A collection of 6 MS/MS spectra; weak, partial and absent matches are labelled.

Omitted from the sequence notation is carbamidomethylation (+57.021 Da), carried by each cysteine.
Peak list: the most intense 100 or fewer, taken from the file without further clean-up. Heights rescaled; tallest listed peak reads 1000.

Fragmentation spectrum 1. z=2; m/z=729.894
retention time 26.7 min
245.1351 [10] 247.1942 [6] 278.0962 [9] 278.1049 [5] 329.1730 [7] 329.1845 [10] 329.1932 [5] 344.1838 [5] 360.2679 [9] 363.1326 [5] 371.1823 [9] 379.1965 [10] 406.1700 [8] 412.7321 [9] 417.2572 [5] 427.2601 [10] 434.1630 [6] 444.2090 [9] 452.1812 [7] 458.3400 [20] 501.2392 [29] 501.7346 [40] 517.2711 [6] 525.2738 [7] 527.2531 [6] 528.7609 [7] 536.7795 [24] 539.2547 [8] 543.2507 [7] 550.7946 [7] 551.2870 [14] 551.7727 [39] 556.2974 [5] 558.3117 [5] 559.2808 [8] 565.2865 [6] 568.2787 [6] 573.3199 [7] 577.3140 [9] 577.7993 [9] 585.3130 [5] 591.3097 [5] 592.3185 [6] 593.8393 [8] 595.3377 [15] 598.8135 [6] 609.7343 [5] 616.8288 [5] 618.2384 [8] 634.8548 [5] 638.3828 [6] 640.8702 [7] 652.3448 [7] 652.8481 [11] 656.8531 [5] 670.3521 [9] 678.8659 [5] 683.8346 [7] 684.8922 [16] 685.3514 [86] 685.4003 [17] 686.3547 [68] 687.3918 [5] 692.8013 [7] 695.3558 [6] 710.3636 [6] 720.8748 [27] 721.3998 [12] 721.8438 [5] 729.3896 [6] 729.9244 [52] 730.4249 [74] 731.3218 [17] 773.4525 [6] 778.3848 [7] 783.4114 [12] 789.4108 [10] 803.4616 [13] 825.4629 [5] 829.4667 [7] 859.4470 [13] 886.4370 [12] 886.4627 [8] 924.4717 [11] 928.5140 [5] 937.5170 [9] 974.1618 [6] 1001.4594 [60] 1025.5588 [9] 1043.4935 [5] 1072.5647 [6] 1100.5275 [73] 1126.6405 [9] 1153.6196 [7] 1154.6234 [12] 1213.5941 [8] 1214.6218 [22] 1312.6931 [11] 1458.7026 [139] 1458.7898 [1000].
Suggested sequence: CRQLQAEDVIVK (0.90)
Elemental formula: C61H107N19O20S | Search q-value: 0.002
Ion assignments: b6++ (379.1965) | y4 (458.3400) | b8++ (501.2392) | y11-H2O++ (640.8702) | b11++ (656.8531) | prec-NH3++ (721.3998) | y7 (773.4525) | b7 (886.4370) | b8 (1001.4594) | b9 (1100.5275) | b11 (1312.6931) | prec (1458.7898)

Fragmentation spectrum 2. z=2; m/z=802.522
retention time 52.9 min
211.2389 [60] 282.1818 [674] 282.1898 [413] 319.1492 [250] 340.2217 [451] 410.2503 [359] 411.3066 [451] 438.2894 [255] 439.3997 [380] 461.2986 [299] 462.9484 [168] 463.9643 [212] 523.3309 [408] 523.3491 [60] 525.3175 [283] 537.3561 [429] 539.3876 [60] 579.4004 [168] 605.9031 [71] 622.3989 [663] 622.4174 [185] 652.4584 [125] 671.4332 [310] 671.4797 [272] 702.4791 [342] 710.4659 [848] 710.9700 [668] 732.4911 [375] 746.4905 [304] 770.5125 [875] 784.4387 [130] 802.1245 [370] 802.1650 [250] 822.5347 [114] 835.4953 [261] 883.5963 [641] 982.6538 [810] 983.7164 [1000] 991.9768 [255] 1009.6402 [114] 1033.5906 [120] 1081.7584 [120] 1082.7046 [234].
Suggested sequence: IAPIQVVIVPIWKK (0.90)
Elemental formula: C80H134N18O16 | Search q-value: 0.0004
Ion assignments: b3 (282.1818) | y3 (461.2986) | b5 (523.3309) | b6 (622.3989) | y5 (671.4332) | y12++ (710.4659) | y12++ iso1 (710.9700) | y7 (883.5963) | y8 (982.6538)

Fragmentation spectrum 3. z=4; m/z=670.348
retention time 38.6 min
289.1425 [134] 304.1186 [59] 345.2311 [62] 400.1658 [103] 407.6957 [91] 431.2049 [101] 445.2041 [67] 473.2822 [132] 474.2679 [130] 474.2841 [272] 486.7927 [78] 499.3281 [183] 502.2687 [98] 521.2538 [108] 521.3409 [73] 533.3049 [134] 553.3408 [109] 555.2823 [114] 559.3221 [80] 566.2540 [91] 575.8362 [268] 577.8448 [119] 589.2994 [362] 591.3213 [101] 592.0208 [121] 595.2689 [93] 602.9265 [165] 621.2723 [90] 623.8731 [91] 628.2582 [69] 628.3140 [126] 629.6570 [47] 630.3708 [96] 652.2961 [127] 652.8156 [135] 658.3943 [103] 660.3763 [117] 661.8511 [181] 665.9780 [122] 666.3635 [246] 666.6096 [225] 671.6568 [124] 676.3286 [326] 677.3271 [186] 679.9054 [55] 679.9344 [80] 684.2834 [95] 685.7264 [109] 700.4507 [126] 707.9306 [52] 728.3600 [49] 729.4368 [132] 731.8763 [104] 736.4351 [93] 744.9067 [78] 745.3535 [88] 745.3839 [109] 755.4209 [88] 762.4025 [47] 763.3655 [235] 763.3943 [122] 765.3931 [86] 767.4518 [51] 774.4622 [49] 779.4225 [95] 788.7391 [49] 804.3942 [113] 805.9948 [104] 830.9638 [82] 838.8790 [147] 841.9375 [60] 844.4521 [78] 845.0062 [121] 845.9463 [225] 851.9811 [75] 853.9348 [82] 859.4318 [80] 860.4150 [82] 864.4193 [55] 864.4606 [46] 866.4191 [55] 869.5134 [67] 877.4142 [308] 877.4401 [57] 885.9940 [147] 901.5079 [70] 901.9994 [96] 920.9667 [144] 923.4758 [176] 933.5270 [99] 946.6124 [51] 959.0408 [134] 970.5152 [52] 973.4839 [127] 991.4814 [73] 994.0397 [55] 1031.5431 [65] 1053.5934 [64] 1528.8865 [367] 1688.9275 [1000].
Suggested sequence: LISESKKPVLYVGGGCLNSSDELGR (0.90)
Elemental formula: C115H192N32O39S | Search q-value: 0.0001
Ion assignments: SES internal (304.1186) | y3 (345.2311) | PVLY internal (473.2822) | y4 (474.2679) | y5 (589.2994) | y11-H2O++ (595.2689) | y13-H2O++ (652.2961) | b6 (658.3943) | y6 (676.3286) | y6 iso1 (677.3271) | b13++ (707.9306) | b14++ (736.4351) | y7-H2O (745.3535) | y7 (763.3655) | y8 (877.4142) | b17++ (901.5079) | y9-NH3 (973.4839) | b15 (1528.8865) | b16 (1688.9275)

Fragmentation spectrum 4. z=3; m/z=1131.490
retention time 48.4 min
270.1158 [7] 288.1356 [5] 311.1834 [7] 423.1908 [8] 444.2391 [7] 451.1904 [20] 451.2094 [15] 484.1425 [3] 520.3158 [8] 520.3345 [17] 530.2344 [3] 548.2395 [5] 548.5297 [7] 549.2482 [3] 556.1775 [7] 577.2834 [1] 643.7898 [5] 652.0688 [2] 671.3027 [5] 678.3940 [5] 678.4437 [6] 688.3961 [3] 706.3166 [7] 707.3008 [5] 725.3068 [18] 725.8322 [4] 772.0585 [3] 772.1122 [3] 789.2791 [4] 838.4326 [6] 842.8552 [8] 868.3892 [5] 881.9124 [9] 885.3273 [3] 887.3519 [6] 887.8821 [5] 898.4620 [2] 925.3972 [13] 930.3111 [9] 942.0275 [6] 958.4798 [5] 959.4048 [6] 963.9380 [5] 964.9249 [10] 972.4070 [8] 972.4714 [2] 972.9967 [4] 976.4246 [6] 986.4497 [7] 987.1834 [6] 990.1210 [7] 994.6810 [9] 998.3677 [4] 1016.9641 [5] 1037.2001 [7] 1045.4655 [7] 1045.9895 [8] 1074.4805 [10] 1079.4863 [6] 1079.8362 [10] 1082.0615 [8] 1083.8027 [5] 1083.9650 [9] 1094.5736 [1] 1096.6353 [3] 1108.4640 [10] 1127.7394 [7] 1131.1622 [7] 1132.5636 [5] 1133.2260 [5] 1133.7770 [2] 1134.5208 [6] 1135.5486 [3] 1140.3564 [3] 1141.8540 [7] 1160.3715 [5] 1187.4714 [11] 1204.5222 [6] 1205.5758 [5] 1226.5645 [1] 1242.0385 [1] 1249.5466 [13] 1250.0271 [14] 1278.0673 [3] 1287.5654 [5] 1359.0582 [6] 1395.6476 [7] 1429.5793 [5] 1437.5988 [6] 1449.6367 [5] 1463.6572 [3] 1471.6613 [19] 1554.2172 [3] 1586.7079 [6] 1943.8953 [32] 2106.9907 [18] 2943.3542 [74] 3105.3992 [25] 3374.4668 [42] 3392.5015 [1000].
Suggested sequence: GTEYPGTGEYNKVFDDGIYCCAGCGTPLYK (0.60) / something unlisted (0.40)
Ion assignments: b3-H2O (270.1158) | a4 (423.1908) | b4 (451.1904) | y4 (520.3158) | b5-H2O (530.2344) | b5 (548.2395) | b5 iso1 (549.2482) | y6 (678.3940) | b7 (706.3166) | y12++ (725.3068) | y7 (838.4326) | y16++ (925.3972) | b18-NH3++ (963.9380) | b19-NH3++ (1045.4655) | b22++ (1249.5466) | y12 (1449.6367) | y26++ (1471.6613) | b18 (1943.8953) | y27 (3105.3992) | prec (3392.5015)

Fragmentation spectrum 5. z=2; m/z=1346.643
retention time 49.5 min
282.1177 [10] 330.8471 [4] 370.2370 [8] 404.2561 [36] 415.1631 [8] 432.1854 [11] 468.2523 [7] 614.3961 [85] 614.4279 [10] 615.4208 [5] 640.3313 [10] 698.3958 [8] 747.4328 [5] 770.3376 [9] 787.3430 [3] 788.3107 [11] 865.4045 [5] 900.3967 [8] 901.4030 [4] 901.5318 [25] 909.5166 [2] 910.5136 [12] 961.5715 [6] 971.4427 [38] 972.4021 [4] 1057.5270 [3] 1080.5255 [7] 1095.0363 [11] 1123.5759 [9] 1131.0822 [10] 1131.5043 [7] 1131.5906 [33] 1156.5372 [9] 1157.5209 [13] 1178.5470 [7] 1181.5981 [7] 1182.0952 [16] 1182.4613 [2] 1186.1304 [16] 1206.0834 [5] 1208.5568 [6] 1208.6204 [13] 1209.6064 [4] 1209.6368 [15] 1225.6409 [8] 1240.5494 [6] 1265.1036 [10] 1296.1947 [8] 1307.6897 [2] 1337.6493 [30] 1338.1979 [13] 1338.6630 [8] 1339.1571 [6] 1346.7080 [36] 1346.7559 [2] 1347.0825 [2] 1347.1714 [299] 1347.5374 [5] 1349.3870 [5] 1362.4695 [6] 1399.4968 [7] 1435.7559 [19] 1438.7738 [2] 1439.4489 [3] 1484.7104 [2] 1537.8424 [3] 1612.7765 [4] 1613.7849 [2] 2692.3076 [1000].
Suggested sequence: AGDSTPEELANATQVQGDYMPIASVK (0.60) / something unlisted (0.40)
Ion assignments: y4 (404.2561) | b5 (432.1854) | y6 (614.3961) | b9 (900.3967) | b9 iso1 (901.4030) | b10 (971.4427) | y21++ (1131.0822) | b12 (1156.5372) | y22++ (1181.5981) | y22++ iso1 (1182.0952) | y11 (1208.6204) | b13-NH3 (1240.5494) | y12 (1307.6897) | prec-H2O++ (1337.6493) | y13 (1435.7559) | b15 (1484.7104) | b16 (1612.7765) | b16 iso1 (1613.7849) | prec (2692.3076)

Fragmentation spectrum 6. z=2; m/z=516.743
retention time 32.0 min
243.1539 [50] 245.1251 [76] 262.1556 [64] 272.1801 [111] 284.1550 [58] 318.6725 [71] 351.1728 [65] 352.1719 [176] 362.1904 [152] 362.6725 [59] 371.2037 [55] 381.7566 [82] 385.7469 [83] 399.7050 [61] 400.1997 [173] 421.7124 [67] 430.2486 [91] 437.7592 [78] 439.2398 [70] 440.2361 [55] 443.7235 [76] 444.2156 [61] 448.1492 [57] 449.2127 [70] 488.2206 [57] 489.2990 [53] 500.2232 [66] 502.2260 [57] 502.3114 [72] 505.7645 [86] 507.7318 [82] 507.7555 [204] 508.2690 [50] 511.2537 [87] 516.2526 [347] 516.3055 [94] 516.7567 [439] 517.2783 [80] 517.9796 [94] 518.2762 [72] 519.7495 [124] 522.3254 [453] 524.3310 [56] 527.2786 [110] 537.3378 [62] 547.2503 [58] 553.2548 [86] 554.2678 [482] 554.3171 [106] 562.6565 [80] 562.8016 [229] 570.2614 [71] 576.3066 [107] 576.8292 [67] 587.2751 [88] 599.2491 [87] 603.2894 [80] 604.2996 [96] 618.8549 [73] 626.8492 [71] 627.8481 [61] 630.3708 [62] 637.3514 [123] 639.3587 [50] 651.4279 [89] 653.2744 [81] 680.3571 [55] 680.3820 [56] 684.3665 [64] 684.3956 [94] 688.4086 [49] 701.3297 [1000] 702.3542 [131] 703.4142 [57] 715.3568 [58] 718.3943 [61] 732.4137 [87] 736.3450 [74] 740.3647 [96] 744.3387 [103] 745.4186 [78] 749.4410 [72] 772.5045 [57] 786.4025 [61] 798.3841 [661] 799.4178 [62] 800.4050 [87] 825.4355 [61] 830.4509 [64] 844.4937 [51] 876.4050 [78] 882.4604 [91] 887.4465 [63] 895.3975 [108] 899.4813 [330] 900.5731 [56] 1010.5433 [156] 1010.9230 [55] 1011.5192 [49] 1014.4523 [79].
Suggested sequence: FSPFYESR (0.95)
Elemental formula: C49H65N11O14 | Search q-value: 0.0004 | Source protein: Peroxisome biogenesis protein 7 (PEX7, Q9XF57) | Residues: 15-22
Ion assignments: y2-NH3 (245.1251) | y2 (262.1556) | y5++ (351.1728) | y6++ (399.7050) | y4 (554.2678) | y5 (701.3297) | y6 (798.3841)

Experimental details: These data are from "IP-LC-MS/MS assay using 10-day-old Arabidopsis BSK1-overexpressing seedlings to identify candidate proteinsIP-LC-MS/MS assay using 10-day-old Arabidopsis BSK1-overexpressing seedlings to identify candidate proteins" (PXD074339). The analysed material came from Arabidopsis thaliana. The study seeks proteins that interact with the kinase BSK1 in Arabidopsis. Conditions of this sample: material: seedlings; time: 10 days; extract: anti-GFP immunoprecipitation. Digestion enzyme: trypsin. MS2 spectra: CID, acquired on timsTOF Pro.